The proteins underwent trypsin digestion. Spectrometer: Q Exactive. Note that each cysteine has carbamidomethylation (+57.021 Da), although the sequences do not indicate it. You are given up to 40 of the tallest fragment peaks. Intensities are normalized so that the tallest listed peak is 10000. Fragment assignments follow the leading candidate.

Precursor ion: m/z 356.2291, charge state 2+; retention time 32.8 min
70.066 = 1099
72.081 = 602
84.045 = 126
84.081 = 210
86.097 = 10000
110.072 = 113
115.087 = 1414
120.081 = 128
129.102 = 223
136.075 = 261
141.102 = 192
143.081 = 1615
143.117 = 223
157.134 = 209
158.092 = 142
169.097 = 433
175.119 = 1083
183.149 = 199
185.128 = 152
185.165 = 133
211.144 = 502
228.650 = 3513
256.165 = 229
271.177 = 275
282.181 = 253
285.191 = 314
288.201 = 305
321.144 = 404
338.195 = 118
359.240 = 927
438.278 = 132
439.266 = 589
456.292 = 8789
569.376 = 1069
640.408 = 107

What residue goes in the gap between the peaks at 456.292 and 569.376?
A residue mass of 113.084, that of leucine or isoleucine (L/I), matches the observed gap of 113.084.

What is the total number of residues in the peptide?
Length: 7 residues.

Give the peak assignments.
{"175.12": "y1", "288.20": "y2", "359.24": "y3", "456.29": "y4", "228.65": "y4++", "569.38": "y5", "285.19": "y5++", "640.41": "y6", "143.08": "b2", "256.17": "b3", "158.09": "y1-NH3", "271.18": "y2-NH3", "438.28": "y4-H2O", "439.27": "y4-NH3", "115.09": "a2", "141.10": "internal PA-CO", "157.13": "internal AL-CO", "169.10": "internal PA", "183.15": "internal LP-CO", "185.13": "internal AL", "211.14": "internal LP", "282.18": "internal ALP", "70.07": "P immonium", "86.10": "L/I immonium"}

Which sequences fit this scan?
AALPALR
Estimated probability: 98%

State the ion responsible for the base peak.
m/z 86.097 represents L/I immonium, namely the immonium ion of leucine or isoleucine.

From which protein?
Beta-galactosidase (RAM_38460, A0A9R0P4P7), residues 478 to 484; number of other genes with the same peptide: 2.

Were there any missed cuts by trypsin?
Zero.

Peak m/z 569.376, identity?
m/z 569.376 is identified as y5, representing the last 5 residues (LPALR), charge 1+.